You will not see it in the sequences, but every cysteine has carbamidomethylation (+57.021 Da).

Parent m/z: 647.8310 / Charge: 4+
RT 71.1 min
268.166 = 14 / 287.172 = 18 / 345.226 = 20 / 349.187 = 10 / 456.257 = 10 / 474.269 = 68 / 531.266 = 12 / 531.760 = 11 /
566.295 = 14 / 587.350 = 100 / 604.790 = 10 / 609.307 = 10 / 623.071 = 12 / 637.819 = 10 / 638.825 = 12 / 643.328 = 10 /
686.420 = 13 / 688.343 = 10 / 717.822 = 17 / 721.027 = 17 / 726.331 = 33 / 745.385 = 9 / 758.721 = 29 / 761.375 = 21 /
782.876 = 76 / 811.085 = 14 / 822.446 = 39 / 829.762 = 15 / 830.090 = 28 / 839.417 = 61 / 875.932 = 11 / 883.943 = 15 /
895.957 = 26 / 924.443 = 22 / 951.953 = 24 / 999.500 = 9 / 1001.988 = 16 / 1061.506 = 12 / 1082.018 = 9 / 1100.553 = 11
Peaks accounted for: 345.226 y3 +GIR; 474.269 y4 +E; 587.350 y5 +L; 686.420 y6 +V; 1100.553 y10; 721.027 y19 3+; 758.721 y20 3+ +L; 829.762 y23 3+ +GGV; 688.343 b13 2+; 951.953 b18 2+; 456.257 y4-H2O; 999.500 y9-H2O; 643.328 p-H2O 4+; 830.090 y23 3+ 13C
Proposed peptide: TGGVLDSHLVMHQLT[Dehydrated]CNGVLEGIR - 0.30

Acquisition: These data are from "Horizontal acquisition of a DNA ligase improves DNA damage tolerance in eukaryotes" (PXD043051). The biological source of the sample is Adineta vaga. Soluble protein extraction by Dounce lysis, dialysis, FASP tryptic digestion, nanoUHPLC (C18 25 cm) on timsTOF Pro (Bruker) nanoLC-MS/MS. Conditions of this sample: material: whole animal soluble protein extract. Digestion protease: trypsin. The instrument was timsTOF Pro.